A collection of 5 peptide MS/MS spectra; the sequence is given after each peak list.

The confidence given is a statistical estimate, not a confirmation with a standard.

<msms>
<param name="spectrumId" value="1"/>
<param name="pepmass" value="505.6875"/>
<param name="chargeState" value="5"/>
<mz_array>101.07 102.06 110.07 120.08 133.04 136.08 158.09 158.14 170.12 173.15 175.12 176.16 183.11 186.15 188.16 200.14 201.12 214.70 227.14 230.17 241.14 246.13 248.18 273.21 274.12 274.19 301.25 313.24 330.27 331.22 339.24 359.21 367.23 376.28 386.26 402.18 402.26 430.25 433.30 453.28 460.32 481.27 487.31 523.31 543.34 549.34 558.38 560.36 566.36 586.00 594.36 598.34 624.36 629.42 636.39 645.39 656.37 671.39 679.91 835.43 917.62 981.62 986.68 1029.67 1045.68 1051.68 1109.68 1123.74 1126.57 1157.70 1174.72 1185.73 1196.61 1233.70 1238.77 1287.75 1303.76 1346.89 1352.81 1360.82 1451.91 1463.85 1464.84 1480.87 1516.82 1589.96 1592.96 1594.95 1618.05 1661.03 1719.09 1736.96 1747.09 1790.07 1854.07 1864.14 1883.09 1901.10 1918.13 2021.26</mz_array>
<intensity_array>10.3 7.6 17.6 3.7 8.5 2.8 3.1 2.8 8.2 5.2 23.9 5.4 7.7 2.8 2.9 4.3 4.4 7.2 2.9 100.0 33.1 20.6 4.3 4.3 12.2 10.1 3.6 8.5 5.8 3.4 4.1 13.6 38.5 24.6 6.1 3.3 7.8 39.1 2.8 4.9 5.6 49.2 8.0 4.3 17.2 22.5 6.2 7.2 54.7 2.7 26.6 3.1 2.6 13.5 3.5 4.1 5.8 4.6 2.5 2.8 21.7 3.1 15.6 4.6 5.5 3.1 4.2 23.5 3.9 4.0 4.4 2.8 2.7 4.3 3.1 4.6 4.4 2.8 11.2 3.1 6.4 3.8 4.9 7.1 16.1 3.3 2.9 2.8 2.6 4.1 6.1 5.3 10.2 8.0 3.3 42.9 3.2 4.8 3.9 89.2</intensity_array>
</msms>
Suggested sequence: [TMT6plex]-HNIIC[Carbamidomethyl]LQNDHK[TMT6plex]AVM[Oxidation]K[TMT6plex]
Match confidence: probable, 90%
Precursor mass error: -0.4 ppm
Share of listed intensity explained: 42%
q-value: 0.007
Stretches of unproven order: I4-V13
Assigned peaks: 101.07 = imm. Q | 110.07 = imm. H | 133.04 = imm. C(cam) | 230.17 = whole tag | 241.14 = b2(2+) | 339.24 = a1 | 367.23 = b1 | 376.28 = y1 | 402.18 = int C[Carbamidomethyl]LQ | 453.28 = a2 | 481.27 = b2 | 523.31 = y2 | 558.38 = y3-64 | 566.36 = a3 | 594.36 = b3 | 629.42 = y4-64 | 986.68 = y5-64 | 1123.74 = y6-64 | 1238.77 = y7-64 | 1352.81 = y8-64 | 1480.87 = y9-64

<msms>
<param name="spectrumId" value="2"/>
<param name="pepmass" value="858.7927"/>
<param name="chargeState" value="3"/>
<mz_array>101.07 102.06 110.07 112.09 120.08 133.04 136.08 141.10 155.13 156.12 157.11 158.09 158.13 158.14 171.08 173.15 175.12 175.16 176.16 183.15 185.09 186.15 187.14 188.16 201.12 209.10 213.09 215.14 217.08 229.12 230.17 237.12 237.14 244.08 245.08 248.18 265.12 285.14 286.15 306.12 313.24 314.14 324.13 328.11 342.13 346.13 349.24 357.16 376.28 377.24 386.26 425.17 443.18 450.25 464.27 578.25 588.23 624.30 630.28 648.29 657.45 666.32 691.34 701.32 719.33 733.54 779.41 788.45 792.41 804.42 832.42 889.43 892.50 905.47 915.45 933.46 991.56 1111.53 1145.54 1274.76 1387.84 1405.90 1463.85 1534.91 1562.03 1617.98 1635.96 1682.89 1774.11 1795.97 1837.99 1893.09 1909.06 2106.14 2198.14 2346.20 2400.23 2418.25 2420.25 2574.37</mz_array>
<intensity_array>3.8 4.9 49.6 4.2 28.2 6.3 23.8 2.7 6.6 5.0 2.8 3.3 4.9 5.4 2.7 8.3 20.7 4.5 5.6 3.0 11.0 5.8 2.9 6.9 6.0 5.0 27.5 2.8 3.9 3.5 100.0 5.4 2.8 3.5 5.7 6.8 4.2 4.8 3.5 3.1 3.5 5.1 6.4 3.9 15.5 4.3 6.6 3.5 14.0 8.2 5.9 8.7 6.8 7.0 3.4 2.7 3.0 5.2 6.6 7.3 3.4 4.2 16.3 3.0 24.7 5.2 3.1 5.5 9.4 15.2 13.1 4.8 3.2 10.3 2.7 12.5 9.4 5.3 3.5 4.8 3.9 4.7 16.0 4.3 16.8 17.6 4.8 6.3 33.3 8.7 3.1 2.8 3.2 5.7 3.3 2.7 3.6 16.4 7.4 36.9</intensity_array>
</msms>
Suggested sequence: [TMT6plex]-FSC[Carbamidomethyl]LGTTDK[TMT6plex]DVLISEFQR
Match confidence: confident, 99%
Precursor mass error: -0.1 ppm
Share of listed intensity explained: 35%
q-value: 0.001
Stretches of unproven order: G5-D8, K9-D10, S14-E15, F16-Q17
Assigned peaks: 101.07 = imm. Q | 102.06 = imm. E | 112.09 = imm. R-17 | 120.08 = imm. F | 133.04 = imm. C(cam) | 157.11 = y1-18 | 158.09 = y1-17 | 175.12 = y1 | 230.17 = whole tag | 286.15 = y2-17 | 349.24 = a1 | 377.24 = b1 | 450.25 = y3 | 464.27 = b2 | 624.30 = b3 | 666.32 = y5 | 779.41 = y6 | 792.41 = b10(2+) | 991.56 = y8 | 1111.53 = b8 | 1463.85 = y10 | 1682.89 = b11 | 1795.97 = b12 | 1837.99 = y14 | 1909.06 = b13 | 2198.14 = y17 | 2574.37 = precursor

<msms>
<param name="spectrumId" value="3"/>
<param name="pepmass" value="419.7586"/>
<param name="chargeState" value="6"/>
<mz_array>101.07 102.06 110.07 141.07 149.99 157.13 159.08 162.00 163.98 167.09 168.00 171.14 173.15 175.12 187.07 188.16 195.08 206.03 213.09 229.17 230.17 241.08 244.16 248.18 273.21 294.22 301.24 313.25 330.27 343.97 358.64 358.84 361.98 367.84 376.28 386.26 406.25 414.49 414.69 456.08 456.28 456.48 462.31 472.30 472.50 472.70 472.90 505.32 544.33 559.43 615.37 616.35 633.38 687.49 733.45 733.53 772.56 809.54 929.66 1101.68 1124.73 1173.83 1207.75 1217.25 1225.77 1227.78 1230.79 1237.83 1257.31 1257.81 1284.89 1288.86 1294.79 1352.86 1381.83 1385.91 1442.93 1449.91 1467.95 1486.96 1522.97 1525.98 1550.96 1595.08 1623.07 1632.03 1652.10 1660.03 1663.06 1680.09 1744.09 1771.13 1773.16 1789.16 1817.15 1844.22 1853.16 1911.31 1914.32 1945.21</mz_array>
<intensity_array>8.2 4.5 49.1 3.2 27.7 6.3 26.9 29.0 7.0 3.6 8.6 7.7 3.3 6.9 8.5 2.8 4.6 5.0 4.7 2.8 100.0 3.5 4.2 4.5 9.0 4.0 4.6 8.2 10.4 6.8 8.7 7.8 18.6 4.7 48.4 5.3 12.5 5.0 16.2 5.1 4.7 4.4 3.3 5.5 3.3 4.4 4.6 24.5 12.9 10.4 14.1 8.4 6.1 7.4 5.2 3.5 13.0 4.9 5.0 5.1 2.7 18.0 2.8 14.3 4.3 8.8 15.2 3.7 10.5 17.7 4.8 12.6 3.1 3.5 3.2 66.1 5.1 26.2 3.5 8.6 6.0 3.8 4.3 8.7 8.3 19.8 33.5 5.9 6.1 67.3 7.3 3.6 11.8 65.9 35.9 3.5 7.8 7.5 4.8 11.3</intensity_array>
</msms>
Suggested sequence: [TMT6plex]-K[TMT6plex]M[Oxidation]RPQTLK[TMT6plex]GHQEK[TMT6plex]
Match confidence: probable, 90%
Precursor mass error: -0.2 ppm
Share of listed intensity explained: 34%
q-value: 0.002
Stretches of unproven order: M2-G9
Assigned peaks: 101.07 = imm. Q | 102.06 = imm. E | 110.07 = imm. H | 230.17 = whole tag | 244.16 = y2-18(2+) | 294.22 = b1(2+) | 376.28 = y1 | 505.32 = y2 | 559.43 = a1 | 615.37 = y3-18 | 616.35 = y3-17 | 633.38 = y3 | 1381.83 = y8-17 | 1623.07 = b8-64 | 1680.09 = b9-64 | 1744.09 = b9 | 1817.15 = b10-64 | 1945.21 = b11-64

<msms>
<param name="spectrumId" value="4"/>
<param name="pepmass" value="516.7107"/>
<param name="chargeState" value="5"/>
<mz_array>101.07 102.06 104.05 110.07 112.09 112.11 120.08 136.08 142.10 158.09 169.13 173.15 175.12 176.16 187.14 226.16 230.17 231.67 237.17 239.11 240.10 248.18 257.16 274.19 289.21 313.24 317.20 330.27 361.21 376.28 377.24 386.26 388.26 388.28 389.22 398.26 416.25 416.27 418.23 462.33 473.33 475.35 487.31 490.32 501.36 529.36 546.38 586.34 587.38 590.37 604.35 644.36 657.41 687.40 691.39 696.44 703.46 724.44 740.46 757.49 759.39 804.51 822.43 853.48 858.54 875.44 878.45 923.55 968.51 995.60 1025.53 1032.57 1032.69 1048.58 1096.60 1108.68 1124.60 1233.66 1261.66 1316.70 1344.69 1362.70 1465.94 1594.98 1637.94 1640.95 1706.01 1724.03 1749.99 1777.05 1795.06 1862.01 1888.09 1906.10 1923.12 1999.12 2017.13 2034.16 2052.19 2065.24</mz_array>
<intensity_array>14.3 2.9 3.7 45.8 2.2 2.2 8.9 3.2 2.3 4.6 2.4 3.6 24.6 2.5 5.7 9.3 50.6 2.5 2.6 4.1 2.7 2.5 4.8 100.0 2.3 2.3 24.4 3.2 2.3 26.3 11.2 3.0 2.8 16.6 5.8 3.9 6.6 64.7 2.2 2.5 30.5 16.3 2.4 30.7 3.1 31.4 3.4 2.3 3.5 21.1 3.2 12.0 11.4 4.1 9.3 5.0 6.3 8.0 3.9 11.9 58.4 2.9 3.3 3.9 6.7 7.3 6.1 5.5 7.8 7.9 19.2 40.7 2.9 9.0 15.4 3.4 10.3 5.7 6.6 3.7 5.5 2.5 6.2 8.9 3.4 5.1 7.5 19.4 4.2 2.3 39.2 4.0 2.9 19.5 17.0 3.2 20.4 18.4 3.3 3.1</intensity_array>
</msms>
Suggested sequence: [TMT6plex]-SVIQQAEEK[TMT6plex]LHTPQK[TMT6plex]R
Match confidence: confident, 99%
Precursor mass error: +0.3 ppm
Share of listed intensity explained: 42%
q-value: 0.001
Stretches of unproven order: P13-K15
Assigned peaks: 101.07 = imm. Q | 102.06 = imm. E | 110.07 = imm. H | 112.09 = imm. R-17 | 158.09 = y1-17 | 175.12 = y1 | 230.17 = whole tag | 289.21 = a1 | 317.20 = b1 | 388.28 = a2 | 398.26 = b2-18 | 416.27 = b2 | 501.36 = a3 | 529.36 = b3 | 657.41 = b4 | 740.46 = y4-17 | 757.49 = y4 | 858.54 = y5 | 995.60 = y6 | 1108.68 = y7 | 1465.94 = y8 | 1594.98 = y9 | 1706.01 = y10-18 | 1724.03 = y10 | 1777.05 = y11-18 | 1795.06 = y11 | 1906.10 = y12-17 | 1923.12 = y12 | 2034.16 = y13-17

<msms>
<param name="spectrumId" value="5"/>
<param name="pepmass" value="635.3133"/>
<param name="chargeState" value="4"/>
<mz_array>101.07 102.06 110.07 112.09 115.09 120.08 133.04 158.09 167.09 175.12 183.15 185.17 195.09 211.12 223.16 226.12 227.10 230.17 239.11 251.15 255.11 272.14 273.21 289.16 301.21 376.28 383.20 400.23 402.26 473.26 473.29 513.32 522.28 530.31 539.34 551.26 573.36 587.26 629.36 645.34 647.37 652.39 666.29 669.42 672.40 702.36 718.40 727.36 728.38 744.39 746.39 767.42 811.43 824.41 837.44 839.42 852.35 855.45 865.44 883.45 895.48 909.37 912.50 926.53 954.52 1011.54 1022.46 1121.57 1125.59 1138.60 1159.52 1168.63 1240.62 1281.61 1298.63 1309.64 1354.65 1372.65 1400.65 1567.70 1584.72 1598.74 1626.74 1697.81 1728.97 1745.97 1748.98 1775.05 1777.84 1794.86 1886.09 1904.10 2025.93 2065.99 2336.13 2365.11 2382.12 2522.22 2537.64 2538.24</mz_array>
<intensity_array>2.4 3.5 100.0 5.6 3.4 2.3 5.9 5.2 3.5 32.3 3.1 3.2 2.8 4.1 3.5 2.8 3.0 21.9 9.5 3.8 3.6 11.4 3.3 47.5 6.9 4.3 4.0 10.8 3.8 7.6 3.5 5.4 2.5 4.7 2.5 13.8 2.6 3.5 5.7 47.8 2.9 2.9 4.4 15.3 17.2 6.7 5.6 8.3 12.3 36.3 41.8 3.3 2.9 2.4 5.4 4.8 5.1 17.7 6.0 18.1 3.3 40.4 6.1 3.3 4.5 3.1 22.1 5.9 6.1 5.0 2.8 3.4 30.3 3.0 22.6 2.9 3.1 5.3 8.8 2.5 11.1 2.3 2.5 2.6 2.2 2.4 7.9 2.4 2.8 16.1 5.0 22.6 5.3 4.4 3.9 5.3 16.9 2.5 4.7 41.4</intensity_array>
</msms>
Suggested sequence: [TMT6plex]-AGDRDPLGNDC[Carbamidomethyl]PEQDRLPQR
Match confidence: confident, 99%
Precursor mass error: -0.1 ppm
Share of listed intensity explained: 39%
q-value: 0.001
Stretches of unproven order: G2-D3, P12-E13, Q14-D15, P18-Q19
Assigned peaks: 101.07 = imm. Q | 102.06 = imm. E | 112.09 = imm. R-17 | 133.04 = imm. C(cam) | 158.09 = y1-17 | 175.12 = y1 | 230.17 = whole tag | 273.21 = a1 | 301.21 = b1 | 383.20 = y3-17 | 400.23 = y3 | 473.26 = b3 | 513.32 = y4 | 629.36 = b4 | 652.39 = y5-17 | 669.42 = y5 | 727.36 = b5-17 | 744.39 = b5 | 767.42 = y6-17 | 824.41 = b6-17 | 895.48 = y7-17 | 912.50 = y7 | 926.53 = a7 | 954.52 = b7 | 1011.54 = b8 | 1121.57 = y9-17 | 1125.59 = b9 | 1138.60 = y9 | 1240.62 = b10 | 1281.61 = y10-17 | 1298.63 = y10 | 1372.65 = a11 | 1400.65 = b11 | 1567.70 = y13-17 | 1584.72 = y13 | 1598.74 = a13 | 1626.74 = b13 | 1697.81 = y14 | 1777.84 = y15-17 | 1794.86 = y15 | 2025.93 = b16 | 2065.99 = y17 | 2538.24 = precursor

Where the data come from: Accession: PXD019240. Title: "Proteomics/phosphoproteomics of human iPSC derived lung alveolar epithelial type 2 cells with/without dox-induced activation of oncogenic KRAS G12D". The sample was taken from Homo sapiens. The enzyme used for digestion was trypsin. Data were collected on Q Exactive HF-X. The peak lists were processed by MaxQuant, which moves fragments of known charge to their 1+ m/z.